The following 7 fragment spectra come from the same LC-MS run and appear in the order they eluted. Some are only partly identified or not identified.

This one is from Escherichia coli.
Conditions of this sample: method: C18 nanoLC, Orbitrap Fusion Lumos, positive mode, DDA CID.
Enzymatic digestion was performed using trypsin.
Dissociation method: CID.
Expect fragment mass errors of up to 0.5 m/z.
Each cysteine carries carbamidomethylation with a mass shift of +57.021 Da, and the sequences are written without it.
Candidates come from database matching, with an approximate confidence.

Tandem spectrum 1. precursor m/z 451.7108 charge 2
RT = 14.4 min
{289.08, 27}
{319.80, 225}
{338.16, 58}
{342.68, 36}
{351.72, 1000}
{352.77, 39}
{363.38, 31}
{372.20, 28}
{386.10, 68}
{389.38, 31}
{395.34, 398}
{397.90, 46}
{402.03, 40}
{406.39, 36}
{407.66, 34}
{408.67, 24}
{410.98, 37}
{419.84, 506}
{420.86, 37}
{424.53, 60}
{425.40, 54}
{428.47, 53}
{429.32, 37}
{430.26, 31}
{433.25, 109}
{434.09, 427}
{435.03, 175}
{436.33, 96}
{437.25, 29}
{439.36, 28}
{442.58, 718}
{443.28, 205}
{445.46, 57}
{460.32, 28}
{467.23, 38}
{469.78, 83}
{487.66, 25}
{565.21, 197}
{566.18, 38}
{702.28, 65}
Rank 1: ISHEM[+15.9949]NR (confident)
Error: -0.6 ppm
Fragment ions: y2 at 289.08, b3 at 338.16, y5++ at 351.72, y6++ at 395.34, y3 at 436.33, y3 13C at 437.25, prec-H2O++ at 442.58, b4 at 467.23, y4 at 565.21, y4 13C at 566.18, y5 at 702.28

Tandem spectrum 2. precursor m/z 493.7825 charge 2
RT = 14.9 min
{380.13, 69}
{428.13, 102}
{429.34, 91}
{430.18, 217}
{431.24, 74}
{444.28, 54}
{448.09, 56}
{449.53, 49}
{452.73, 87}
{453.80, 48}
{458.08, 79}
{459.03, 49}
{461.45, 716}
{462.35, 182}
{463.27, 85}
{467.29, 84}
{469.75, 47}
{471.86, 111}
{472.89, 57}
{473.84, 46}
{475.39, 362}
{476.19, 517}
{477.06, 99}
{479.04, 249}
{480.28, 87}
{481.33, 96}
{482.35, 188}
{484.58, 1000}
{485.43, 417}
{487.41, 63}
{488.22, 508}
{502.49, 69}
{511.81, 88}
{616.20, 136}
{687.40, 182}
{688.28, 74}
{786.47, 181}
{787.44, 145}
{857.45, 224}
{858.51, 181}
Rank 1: KAVANAQQR picked at isotope +1 (confident)
Fragment ions: y3 at 431.24, b5-NH3 at 467.29, prec-H2O++ at 484.58, y6 at 687.40, y6 13C at 688.28, y7 at 786.47, y8 at 857.45

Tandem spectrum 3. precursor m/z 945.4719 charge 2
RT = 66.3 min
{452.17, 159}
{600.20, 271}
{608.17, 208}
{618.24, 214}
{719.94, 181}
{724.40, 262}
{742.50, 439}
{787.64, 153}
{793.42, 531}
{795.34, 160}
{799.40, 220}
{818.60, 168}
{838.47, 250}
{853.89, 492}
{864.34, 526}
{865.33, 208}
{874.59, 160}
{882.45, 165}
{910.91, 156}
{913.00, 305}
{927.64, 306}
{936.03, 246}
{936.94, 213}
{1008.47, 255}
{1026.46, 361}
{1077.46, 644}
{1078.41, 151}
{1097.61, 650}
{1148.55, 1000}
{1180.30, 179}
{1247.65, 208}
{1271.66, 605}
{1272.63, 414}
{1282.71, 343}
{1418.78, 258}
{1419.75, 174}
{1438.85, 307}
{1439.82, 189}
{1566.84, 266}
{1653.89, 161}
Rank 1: SLATAAGAVAGGVAGQGVQSAM[+15.9949] (fairly confident)
Error: -1.1 ppm
Fragment ions: y4 at 452.17, y6 at 608.17, b9-H2O at 724.40, b9 at 742.50, y8 at 793.42, b10-H2O at 795.34, y9 at 864.34, y9 13C at 865.33, b12 at 927.64, b13 at 1026.46, y12 at 1077.46, y12 13C at 1078.41, b14 at 1097.61, y13 at 1148.55, y14 at 1247.65, b16 at 1282.71, b18 at 1438.85, b18 13C at 1439.82, b19 at 1566.84, b20 at 1653.89

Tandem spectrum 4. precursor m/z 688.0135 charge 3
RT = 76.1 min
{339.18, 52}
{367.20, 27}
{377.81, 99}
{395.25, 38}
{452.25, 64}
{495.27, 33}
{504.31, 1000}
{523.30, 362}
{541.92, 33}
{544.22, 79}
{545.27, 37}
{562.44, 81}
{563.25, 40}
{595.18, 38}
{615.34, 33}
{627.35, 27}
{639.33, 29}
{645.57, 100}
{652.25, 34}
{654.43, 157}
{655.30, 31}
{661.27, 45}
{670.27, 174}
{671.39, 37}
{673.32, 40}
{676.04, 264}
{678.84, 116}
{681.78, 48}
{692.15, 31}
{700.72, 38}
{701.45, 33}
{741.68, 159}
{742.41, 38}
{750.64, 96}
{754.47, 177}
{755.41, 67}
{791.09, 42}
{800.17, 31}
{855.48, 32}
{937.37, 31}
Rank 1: EADFVVM[+15.9949]EPTATPLQQLR picked at isotope +1 (fairly confident)
Fragment ions: y6++ at 377.81, b5 or y10++ at 562.44, y11++ at 627.35, b12-H2O++ at 645.57, b12++ at 654.43, b6 at 661.27, y13-H2O++ or y13-NH3++ at 741.68, y13++ or b14-H2O++ at 750.64, y6 at 754.47, y6 13C at 755.41, y14++ at 800.17, y7 at 855.48, b8 at 937.37

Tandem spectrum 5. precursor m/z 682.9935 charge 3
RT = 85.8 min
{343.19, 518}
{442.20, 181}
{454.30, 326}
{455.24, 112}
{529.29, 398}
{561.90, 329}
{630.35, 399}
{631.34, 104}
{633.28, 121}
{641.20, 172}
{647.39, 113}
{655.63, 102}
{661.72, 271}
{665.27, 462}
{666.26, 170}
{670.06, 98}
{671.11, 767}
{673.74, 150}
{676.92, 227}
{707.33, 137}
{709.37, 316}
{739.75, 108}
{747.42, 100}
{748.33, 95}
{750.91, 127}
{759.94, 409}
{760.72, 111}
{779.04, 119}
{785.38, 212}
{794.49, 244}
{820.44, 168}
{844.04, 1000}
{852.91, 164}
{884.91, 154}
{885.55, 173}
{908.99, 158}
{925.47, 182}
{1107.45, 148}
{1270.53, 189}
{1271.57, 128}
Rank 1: LFETSEN[+0.9840]GLDYFTSVPAR (leaning)
Fragment ions: y3 at 343.19, y4 at 442.20, y5 at 529.29, y6 at 630.35, y6 13C at 631.34, y12++ at 671.11, b6 at 707.33, b12++ at 709.37, b13-H2O++ at 750.91, b13++ at 759.94, y14++ at 779.04, b14-H2O++ at 794.49, y15-H2O++ at 820.44, b15-H2O++ at 844.04, b15++ at 852.91, y16-H2O++ at 884.91, b10 at 1107.45, b11 at 1270.53, b11 13C at 1271.57

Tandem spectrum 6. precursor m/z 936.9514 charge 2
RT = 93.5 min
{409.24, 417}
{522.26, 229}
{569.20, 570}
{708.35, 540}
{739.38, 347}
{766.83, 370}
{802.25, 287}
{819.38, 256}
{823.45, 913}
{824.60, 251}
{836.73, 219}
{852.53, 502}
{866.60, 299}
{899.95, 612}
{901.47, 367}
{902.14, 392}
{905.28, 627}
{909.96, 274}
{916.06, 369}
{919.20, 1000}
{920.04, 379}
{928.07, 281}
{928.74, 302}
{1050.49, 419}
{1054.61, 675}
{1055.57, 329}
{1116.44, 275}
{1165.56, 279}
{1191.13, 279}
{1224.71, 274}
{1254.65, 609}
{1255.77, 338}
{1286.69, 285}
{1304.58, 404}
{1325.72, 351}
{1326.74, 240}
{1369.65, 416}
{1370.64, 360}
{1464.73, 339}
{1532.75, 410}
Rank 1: AVGLYDGM[+15.9949]NLDWLAYR (confident)
Error: +0.3 ppm
Fragment ions: y3 at 409.24, y4 at 522.26, y5 at 708.35, y12++ at 766.83, y6 at 823.45, y6 13C at 824.60, y15++ at 901.47, prec-H2O++ at 928.07, y8 or b10 at 1050.49, b11 at 1165.56, y10 at 1254.65, y10 13C at 1255.77, y11 at 1369.65, y11 13C at 1370.64, b13 at 1464.73, y12 at 1532.75

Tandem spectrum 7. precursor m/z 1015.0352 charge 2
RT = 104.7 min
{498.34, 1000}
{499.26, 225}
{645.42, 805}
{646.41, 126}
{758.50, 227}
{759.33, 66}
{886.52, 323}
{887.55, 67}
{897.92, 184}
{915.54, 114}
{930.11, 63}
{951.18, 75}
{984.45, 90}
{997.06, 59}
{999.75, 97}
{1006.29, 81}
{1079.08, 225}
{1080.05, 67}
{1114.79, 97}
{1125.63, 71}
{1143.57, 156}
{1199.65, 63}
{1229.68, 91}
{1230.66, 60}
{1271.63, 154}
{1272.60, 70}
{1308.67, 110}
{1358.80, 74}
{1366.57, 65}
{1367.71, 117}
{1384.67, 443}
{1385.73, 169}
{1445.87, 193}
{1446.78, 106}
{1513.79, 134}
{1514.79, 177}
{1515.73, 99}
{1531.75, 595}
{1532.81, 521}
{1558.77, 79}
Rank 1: AVNGELSEDDIQLFPLLR (confident)
Error: +1.5 ppm
Fragment ions: y4 at 498.34, y4 13C at 499.26, y5 at 645.42, y5 13C at 646.41, y6 at 758.50, y6 13C at 759.33, y7 at 886.52, y7 13C at 887.55, b9 at 915.54, y16++ at 930.11, y8 at 999.75, prec-H2O++ at 1006.29, y9 at 1114.79, b11-H2O at 1125.63, b11 at 1143.57, y10 at 1229.68, y10 13C at 1230.66, b12 at 1271.63, b12 13C at 1272.60, y11 at 1358.80, b13-H2O at 1366.57, b13-NH3 at 1367.71, b13 at 1384.67, b13 13C at 1385.73, y12 at 1445.87, y12 13C at 1446.78, b14-H2O at 1513.79, b14-NH3 at 1514.79, b14-NH3 13C at 1515.73, b14 at 1531.75, b14 13C at 1532.81, y13 at 1558.77